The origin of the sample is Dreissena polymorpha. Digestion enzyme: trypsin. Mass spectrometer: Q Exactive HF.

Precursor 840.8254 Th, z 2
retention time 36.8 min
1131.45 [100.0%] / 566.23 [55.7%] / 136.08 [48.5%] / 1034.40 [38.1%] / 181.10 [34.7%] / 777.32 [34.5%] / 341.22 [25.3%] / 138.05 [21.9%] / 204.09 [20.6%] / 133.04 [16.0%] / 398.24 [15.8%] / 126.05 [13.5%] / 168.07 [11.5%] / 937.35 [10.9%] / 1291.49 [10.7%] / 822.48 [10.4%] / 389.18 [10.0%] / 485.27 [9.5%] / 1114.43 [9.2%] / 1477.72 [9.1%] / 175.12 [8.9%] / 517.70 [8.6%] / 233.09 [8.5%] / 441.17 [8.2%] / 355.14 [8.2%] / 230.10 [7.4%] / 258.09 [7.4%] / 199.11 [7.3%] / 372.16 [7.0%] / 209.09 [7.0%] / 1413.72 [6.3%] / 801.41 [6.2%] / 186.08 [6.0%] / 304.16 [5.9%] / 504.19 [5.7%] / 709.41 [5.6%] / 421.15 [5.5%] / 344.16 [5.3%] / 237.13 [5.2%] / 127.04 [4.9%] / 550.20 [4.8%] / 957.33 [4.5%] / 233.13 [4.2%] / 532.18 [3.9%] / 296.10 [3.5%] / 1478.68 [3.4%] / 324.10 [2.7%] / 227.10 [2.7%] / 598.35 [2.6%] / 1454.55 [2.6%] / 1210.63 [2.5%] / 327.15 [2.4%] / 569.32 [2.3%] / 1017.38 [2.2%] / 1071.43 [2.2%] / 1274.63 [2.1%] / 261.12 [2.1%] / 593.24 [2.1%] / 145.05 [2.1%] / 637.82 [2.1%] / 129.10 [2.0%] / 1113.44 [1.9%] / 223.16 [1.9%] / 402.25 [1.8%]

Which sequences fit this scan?
EPYC[Carbamidomethyl]PPC[Carbamidomethyl]PSC[Carbamidomethyl]EER - very high, 99%

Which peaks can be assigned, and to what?
175.12 y1 +R; 304.16 y2 +E; 593.24 y4 +C[Carbamidomethyl]E; 777.32 y6 +PS; 937.35 y7 +C[Carbamidomethyl]; 1034.40 y8 +P; 517.70 y8^2; 1131.45 y9 +P; 566.23 y9^2; 1291.49 y10 +C[Carbamidomethyl]; 1454.55 y11 +Y; 227.10 b2 +EP; 550.20 b4 +YC[Carbamidomethyl]; 1017.38 y8-NH3; 1113.44 y9-H2O; 1114.43 y9-NH3; 209.09 b2-H2O; 372.16 b3-H2O; 532.18 b4-H2O; 199.11 a2; 230.10 int. C[Carbamidomethyl]P-CO; 233.13 int. PY-CO; 258.09 int. C[Carbamidomethyl]P; 261.12 int. PY; 324.10 int. YC[Carbamidomethyl]; 355.14 int. C[Carbamidomethyl]PP; 421.15 int. PYC[Carbamidomethyl]; 133.04 imm C(cam); 136.08 imm Y

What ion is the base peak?
m/z 1131.45: y9, the last 9 residues (PPCPSCEER), charge 1+.

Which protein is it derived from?
Uncharacterized protein (DPMN_138165, A0A9D4G6M0), residues 22 to 34.

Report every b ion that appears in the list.
b2 and b4.

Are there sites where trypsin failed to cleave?
No missed sites.